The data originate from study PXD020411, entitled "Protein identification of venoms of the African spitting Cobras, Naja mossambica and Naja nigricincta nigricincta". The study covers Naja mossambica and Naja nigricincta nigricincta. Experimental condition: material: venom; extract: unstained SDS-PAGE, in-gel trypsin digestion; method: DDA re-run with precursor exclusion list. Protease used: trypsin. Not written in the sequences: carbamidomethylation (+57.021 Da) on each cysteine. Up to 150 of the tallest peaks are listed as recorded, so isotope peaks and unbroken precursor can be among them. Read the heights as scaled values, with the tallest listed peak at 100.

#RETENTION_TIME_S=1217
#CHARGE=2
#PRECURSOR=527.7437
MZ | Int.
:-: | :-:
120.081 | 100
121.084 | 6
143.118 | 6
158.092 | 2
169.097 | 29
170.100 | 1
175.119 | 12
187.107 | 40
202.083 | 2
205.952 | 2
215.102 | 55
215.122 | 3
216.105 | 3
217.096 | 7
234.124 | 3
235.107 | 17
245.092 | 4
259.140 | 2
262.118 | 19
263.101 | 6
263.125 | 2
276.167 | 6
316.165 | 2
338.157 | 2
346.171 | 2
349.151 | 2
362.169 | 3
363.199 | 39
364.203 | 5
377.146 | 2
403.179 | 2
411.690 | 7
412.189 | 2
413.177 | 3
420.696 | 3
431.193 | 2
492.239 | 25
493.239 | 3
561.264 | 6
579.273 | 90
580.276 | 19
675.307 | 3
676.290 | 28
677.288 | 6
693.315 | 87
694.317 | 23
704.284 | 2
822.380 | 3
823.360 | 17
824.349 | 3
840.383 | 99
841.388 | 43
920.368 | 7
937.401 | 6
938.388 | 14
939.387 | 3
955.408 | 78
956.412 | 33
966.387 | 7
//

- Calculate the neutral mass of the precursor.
  In daltons, 1053.473, from (m/z − 1.00728) × 2.

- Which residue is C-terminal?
  The residue is arginine (R).

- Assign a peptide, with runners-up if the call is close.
  VDFNSESTR
Assignment confidence: confident
Other possibilities: none

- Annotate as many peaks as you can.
  imm(F) 120.081; imm(F) iso1 121.084; y1-NH3+ 158.092; y1+ 175.119; a2+ 187.107; internal NS 202.083; b2+ 215.102; b2+ iso1 216.105; internal FN-CO 234.124; internal DF-CO 235.107; y2-NH3+ 259.140; internal FN 262.118; internal DF 263.101; y2+ 276.167; y6-H2O++ 338.157; y3-NH3+ 346.171; internal FNS 349.151; b3+ 362.169; y3+ 363.199; y3+ iso1 364.203; internal DFN 377.146; y7-H2O++ 411.690; y7-H2O++ iso1 412.189; y7++ 420.696; y4+ 492.239; y4+ iso1 493.239; y5-H2O+ 561.264; y5+ 579.273; y5+ iso1 580.276; y6-H2O+ 675.307; y6-NH3+ 676.290; y6-NH3+ iso1 677.288; y6+ 693.315; y6+ iso1 694.317; y7-H2O+ 822.380; y7-NH3+ 823.360; y7+ 840.383; y7+ iso1 841.388; y8-H2O+ 937.401; y8-NH3+ 938.388; y8-NH3+ iso1 939.387; y8+ 955.408; y8+ iso1 956.412

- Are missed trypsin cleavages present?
  Count: 0.

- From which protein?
  Cysteine-rich venom protein mossambin (P0DL16, Naja mossambica), residues 2 to 10 (shared; other genes: 6).

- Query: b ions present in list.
  b2 and b3.

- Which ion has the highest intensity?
  The peak at m/z 120.081 belongs to imm(F), i.e. the immonium ion of phenylalanine.